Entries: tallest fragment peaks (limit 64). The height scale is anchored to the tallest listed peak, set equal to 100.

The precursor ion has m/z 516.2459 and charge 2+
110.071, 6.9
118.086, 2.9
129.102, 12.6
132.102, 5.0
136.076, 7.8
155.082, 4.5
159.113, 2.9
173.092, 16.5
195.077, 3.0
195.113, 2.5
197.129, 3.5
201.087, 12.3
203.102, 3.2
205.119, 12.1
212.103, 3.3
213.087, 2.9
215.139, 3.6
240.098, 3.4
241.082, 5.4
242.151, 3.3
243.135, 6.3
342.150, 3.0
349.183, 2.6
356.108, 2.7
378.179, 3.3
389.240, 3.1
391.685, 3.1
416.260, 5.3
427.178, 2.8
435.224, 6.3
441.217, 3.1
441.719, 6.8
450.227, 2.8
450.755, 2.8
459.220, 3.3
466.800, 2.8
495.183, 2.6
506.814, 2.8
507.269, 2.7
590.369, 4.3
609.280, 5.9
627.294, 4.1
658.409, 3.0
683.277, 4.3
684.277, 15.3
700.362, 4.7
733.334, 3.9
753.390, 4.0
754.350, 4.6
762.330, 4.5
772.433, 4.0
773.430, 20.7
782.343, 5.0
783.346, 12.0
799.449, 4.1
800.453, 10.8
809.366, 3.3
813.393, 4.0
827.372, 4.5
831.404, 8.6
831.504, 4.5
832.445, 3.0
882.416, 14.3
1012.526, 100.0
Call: AEMGTHTVSV
Confidence: fairly confident, 90%
Modified residues: none; Calculated mass: 1030.4753 Da; Matched intensity: 17%; Order taken from the database: A1-E2, G4-V8
Fragment annotation: imm. H at 110.071, y1 at 118.086, a2 at 173.092, b2 at 201.087, y2 at 205.119, y7 at 700.362, b8-H2O at 809.366, y8-H2O at 813.393, b8 at 827.372, y8 at 831.404

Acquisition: The sample analysed here came from Homo sapiens. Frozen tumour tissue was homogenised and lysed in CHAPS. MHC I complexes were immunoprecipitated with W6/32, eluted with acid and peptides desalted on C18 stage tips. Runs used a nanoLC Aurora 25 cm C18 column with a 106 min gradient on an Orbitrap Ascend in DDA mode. The sample: material: primary tumor tissue (large intestine); clinical group: mucinous adenocarcinoma; extract: HLA class I peptides (W6/32 immunoprecipitation). The peptides were measured without protease digestion. Tandem mass spectra were obtained on Orbitrap Ascend.